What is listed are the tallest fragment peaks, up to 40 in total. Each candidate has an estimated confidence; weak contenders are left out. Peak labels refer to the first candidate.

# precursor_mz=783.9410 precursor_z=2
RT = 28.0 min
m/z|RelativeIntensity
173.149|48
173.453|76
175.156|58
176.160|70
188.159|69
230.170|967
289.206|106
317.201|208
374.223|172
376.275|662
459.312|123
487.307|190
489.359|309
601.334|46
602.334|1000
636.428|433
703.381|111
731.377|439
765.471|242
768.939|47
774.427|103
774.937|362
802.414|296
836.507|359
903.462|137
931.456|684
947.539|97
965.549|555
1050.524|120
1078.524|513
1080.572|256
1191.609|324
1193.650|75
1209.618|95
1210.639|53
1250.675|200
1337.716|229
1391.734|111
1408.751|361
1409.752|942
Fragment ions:
- 230.170: tag ion
- 289.206: a1
- 317.201: b1
- 374.223: b2
- 376.275: y1
- 459.312: a3
- 487.307: b3
- 489.359: y2
- 602.334: b4
- 636.428: y3
- 703.381: a5
- 731.377: b5
- 765.471: y4
- 774.937: precursor-H2O^2
- 802.414: b6
- 836.507: y5
- 903.462: a7
- 931.456: b7
- 947.539: y6-H2O
- 965.549: y6
- 1050.524: a8
- 1078.524: b8
- 1080.572: y7
- 1191.609: b9
- 1193.650: y8
- 1250.675: y9
Best candidate: (tmt)-SGLDEAEFLK(tmt)
Posterior probability: 0.99
Alternative assignments: none
Modifications: a TMT 6/10/11-plex tag on the N-terminus and a TMT 6/10/11-plex tag on K10
Elemental formula: C65[13C]8H117N13[15N]2O22
Calculated monoisotopic mass: 1565.8707 Da
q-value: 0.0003
Neutral mass: 1565.867 Da
Residues whose order the peaks leave open: none

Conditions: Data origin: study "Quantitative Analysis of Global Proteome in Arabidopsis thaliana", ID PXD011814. Sample: Arabidopsis thaliana. Recorded for this sample: material: seedling. The protein sample was treated with trypsin for digestion. The instrument was Q Exactive, and the fragmentation method was HCD.